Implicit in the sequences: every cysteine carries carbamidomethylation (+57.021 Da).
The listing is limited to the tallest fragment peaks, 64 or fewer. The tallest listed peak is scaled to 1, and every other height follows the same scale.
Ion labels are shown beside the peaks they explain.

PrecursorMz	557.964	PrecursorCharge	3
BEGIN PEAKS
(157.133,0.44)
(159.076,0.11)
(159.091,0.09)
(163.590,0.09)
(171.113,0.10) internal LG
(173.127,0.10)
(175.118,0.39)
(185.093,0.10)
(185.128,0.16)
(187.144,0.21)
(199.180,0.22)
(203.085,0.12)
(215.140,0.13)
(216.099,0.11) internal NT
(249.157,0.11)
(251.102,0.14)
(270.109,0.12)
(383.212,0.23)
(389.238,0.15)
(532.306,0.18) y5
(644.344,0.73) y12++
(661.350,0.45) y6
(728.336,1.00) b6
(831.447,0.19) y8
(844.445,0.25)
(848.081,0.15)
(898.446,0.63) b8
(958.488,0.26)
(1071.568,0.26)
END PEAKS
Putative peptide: RPMLDDLGLENTAVK - fairly high
Modified residues: none
Calculated mass: 1670.8662 Da
Backbone bonds with an ion: 6 of 14
From protein: Glutathione reductase (gor, P23189)
Protein positions: 263-277
Species: Pseudomonas aeruginosa
Probably mixed in: ASEMAILNANYIAHR [z=3] - b2 159.076, y1 175.118, y3 383.212, y7 844.445, y8 958.488, y9 1071.568

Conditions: The biological source of the sample is Pseudomonas aeruginosa PAO1. Recorded for this sample: material: cells; medium: M9 minimal medium; time: 16 h (mid-log phase). The peptides result from digestion with trypsin. Instrument for these spectra: Q Exactive.